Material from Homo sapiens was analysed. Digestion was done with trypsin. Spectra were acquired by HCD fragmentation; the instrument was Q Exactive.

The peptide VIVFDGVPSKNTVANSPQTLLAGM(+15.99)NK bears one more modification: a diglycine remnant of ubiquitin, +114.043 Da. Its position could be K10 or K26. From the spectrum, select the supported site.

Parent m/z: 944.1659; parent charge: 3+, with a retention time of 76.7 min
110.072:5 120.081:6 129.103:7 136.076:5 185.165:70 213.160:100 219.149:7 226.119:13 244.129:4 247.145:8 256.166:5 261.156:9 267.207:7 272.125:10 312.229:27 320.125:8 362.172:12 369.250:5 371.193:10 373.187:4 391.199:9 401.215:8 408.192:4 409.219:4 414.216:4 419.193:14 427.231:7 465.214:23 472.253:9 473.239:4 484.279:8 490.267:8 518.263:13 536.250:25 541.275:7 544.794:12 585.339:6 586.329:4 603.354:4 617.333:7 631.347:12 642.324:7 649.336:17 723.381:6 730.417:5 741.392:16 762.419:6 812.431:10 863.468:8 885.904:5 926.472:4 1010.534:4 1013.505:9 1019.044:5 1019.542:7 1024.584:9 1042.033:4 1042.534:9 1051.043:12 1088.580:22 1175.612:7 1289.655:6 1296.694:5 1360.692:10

The modification must be on K10, not on K26, to fit y(4) at 465.214, y(5) at 536.250 and y(10) at 1088.580. The peptide is VIVFDGVPSK(+114.04)NTVANSPQTLLAGM(+15.99)NK, with the modification on K10.

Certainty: confident, 99%
Fragment matches:
- y(2), 261.16
- y(3), 408.19
- y(4), 465.21
- y(5), 536.25
- y(6), 649.34
- y(7), 762.42
- y(8), 863.47
- y(10), 1088.58
- y(10)(2+), 544.79
- y(11), 1175.61
- y(12), 1289.66
- y(13), 1360.69
- y(19)(2+), 1051.04
- b(2), 213.16
- b(3), 312.23
- b(6), 631.35
- b(7), 730.42
- y(1)-18, 129.10
- y(2)-17, 244.13
- y(4)-64, 401.22
- y(5)-64, 472.25
- y(6)-64, 585.34
- y(10)-64, 1024.58
- y(13)-64, 1296.69
- y(19)-64(2+), 1019.04
- y(19)-18(2+), 1042.03
- y(19)-17(2+), 1042.53
- a(2), 185.17
- a(6), 603.35
- internal-VF-28, 219.15
- internal-PQ, 226.12
- internal-VF, 247.15
- internal-DGV, 272.13
- internal-FDG, 320.13
- internal-VFD, 362.17
- internal-PSK(+114.04)-18, 409.22
- internal-VFDG, 419.19
- internal-PSK(+114.04), 427.23
- internal-PSK(+114.04)N, 541.28
- internal-PSK(+114.04)NT, 642.32
- internal-PSK(+114.04)NTV, 741.39
- imm F, 120.08
- y(19)-64(2+)+i, 1019.54